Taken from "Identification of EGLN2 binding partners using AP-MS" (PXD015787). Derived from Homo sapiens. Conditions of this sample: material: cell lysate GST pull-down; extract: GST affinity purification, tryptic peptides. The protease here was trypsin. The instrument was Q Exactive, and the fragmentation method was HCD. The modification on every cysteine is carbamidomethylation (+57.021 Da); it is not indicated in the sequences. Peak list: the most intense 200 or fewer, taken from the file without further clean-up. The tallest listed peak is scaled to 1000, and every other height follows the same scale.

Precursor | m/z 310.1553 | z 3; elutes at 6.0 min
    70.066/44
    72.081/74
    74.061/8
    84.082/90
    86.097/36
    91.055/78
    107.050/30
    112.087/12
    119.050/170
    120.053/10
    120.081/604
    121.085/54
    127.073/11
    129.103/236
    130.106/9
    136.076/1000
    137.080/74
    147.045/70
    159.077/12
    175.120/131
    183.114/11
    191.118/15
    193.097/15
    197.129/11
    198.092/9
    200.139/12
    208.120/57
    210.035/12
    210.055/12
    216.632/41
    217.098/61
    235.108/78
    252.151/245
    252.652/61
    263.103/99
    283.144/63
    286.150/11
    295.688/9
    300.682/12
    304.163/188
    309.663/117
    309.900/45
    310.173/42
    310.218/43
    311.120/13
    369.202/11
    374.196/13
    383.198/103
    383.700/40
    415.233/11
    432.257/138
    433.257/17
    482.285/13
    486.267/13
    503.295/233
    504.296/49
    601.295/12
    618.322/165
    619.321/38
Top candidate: YFDAKER (99%)
Modifications: none; Calculated mass: 927.4450 Da; Mass error: -1.0 ppm; Share of listed intensity explained: 75%; Bonds covered: 6 of 6; From protein: Prolyl hydroxylase EGLN2 (EGLN2, Q96KS0); Location: 374-380; Protein's organism: Homo sapiens; Termini: one end was not made by the enzyme; Residues whose order the peaks leave open: none
Assigned peaks:
84.082: imm. K-NH3
112.087: imm. R-NH3
120.081: imm. F
121.085: imm. F isotope
136.076: imm. Y
137.080: imm. Y isotope
175.120: y1
200.139: AK internal
208.120: y3-NH3++
216.632: y3++
235.108: FD-CO internal
252.151: y4++
252.652: y4++ isotope
263.103: FD internal
283.144: a2
286.150: y2-H2O
304.163: y2
374.196: y6-H2O++
383.198: y6++
383.700: y6++ isotope
415.233: y3-NH3
432.257: y3
433.257: y3 isotope
486.267: y4-NH3
503.295: y4
504.296: y4 isotope
601.295: y5-NH3
618.322: y5
619.321: y5 isotope